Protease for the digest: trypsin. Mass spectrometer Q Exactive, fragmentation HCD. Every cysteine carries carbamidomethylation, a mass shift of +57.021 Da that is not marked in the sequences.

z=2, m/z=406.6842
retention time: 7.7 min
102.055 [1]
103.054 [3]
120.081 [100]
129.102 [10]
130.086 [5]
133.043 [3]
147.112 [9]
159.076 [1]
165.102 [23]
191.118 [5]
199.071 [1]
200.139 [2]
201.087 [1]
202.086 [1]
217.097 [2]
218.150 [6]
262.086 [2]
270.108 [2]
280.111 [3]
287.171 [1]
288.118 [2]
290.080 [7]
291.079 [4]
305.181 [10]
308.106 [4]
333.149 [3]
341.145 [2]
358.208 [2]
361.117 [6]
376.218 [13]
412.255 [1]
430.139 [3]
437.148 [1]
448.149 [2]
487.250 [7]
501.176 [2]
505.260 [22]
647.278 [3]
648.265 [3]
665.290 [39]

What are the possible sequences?
  FCEASAK | high, 99%

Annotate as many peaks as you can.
{"imm. E": 102.055, "imm. F": 120.081, "y1-H2O": 129.102, "y1-NH3": 130.086, "imm. C(cam)": 133.043, "y1": 147.112, "int(AS)": 159.076, "y2-H2O": 200.139, "int(EA)": 201.087, "y2": 218.150, "int(CE-CO)": 262.086, "int(EAS-H2O)": 270.108, "a2": 280.111, "y3-H2O": 287.171, "int(EAS)": 288.118, "int(CE)": 290.080, "y3": 305.181, "b2": 308.106, "y6++": 333.149, "y4-H2O": 358.208, "int(CEA)": 361.117, "y4": 376.218, "b3": 437.148, "int(CEAS)": 448.149, "y5-H2O": 487.250, "y5": 505.260, "y6-H2O": 647.278, "y6-NH3": 648.265, "y6": 665.290}

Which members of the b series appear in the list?
b2 and b3.

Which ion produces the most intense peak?
m/z 120.081 is imm. F: the immonium ion of phenylalanine.

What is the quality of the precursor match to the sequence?
The computed m/z is 406.6840; the error is therefore +0.5 ppm.